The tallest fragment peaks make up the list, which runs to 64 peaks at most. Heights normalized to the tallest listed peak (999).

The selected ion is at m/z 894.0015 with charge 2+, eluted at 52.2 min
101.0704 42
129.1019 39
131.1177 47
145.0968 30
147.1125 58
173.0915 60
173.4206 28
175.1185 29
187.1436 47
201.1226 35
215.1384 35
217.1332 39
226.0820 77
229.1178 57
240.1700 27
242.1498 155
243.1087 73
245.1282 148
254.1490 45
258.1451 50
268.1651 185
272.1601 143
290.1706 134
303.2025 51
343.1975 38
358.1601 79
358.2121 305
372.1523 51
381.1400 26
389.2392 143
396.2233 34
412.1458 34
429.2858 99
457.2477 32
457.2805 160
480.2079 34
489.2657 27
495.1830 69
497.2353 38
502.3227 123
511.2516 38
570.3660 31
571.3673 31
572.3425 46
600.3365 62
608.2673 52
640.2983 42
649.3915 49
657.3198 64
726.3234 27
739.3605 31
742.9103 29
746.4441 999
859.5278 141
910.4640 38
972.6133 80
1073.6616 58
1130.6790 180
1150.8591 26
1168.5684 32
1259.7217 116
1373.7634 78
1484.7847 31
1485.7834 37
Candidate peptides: {"ATIQNEGTLIPFLVE[+14.0157]K": 0.90}
Mods: methylation on E15; Precursor mass error: +0.4 ppm; Intensity explained: 77%; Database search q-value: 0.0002; Neutral mass: 1785.988 Da; Order taken from the database: A1-T2, I3-Q4
Ions assigned: Q immonium = 101.07; y1-H2O = 129.10; a2 = 145.10; y1 = 147.11; b2 = 173.09; internal TI-CO = 187.14; internal TI = 215.14; internal PF-CO = 217.13; internal IQ = 242.15; internal QN = 243.11; internal PF = 245.13; b3-H2O = 268.17; y2-H2O = 272.16; y2 = 290.17; internal TIQ = 343.20; internal IPF = 358.21; internal QNE = 372.15; y3 = 389.24; b4-H2O = 396.22; internal PFLV = 457.28; y4 = 502.32; b5-NH3 = 511.25; internal PFLVE[+14.0157] = 600.34; b6-NH3 = 640.30; y5 = 649.39; b6 = 657.32; y6 = 746.44; y7 = 859.53; b9-H2O = 910.46; y8 = 972.61; y9 = 1073.66; y10 = 1130.68; y11 = 1259.72; y12 = 1373.76; y13-NH3 = 1484.78; y13-NH3 M+1 = 1485.78

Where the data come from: The sample was sourced from Prevotella intermedia ATCC 25611 = DSM 20706. Recorded for this sample: strain: ATCC 25611; medium: brain-heart infusion and tryptic soy broth with hemin, vitamin K and cysteine; time: 24 h growth. Proteins were subjected to digestion with trypsin. Spectra were acquired on Orbitrap Fusion Lumos.